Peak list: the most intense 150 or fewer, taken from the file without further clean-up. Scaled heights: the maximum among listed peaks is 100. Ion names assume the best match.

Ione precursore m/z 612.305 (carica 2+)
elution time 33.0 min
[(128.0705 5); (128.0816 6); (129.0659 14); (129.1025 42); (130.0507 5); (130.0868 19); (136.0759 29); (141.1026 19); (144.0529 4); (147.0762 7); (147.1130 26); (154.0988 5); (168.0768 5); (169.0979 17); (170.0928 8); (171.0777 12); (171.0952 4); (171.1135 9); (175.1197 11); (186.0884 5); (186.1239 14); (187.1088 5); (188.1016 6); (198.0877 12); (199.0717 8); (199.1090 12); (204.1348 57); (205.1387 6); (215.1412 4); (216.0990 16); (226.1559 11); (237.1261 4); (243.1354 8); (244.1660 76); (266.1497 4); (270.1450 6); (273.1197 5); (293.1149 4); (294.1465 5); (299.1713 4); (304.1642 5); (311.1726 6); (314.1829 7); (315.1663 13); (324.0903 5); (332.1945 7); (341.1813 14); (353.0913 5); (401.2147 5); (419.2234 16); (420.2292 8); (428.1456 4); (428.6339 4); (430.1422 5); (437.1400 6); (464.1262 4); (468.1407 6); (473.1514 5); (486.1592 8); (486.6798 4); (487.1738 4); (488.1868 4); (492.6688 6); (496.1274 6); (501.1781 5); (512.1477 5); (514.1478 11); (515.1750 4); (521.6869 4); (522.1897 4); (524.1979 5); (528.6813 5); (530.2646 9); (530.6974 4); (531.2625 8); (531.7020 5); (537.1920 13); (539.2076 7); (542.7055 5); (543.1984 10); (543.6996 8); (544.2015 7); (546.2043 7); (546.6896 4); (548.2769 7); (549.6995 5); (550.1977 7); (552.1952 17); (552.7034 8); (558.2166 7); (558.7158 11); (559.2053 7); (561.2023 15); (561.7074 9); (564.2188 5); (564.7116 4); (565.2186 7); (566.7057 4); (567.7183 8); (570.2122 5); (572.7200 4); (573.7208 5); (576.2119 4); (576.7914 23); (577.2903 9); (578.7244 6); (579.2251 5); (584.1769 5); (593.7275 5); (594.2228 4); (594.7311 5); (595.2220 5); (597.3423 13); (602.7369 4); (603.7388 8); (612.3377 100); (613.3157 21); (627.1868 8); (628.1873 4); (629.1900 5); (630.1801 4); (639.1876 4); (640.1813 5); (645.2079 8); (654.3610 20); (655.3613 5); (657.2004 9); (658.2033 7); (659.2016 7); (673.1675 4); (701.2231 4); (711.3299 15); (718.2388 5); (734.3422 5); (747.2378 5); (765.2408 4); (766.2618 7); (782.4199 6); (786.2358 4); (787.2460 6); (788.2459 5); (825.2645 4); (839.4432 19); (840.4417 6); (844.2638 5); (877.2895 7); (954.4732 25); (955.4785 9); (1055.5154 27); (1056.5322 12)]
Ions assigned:
| m/z | ion |
|---|---|
| 175.12 | y1 +R |
| 304.16 | y2 +E |
| 597.34 | y5 +PPV |
| 654.36 | y6 +G |
| 782.42 | y7 +Q |
| 839.44 | y8 +G |
| 954.47 | y9 +N(+0.98) |
| 1055.52 | y10 +T |
| 576.79 | y11++ +P |
| 169.10 | b2 +AP |
| 270.15 | b3 +T |
| 141.10 | a2 |
| 577.29 | y11++ isotope |
| 655.36 | y6 isotope |
| 840.44 | y8 isotope |
| 955.48 | y9 isotope |
Proposed peptide: APTN(+0.98)GQGPPVER, 99%
Elemental formula: C51H82N16O19 | Calculated monoisotopic mass: 1222.5942 Da | Share of listed intensity explained: 15% | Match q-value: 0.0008 | Observed mass: 1222.595 Da | Stretches of unproven order: P8-V10

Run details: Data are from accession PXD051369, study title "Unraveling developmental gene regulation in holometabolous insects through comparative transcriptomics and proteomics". Species: Bombyx mori. Recorded for this sample: material: whole animal; time: pupa, day 3 post-pupation; stage: pupa. Enzymatic digestion was performed using trypsin. MS2 spectra: HCD, acquired on Orbitrap Exploris 480.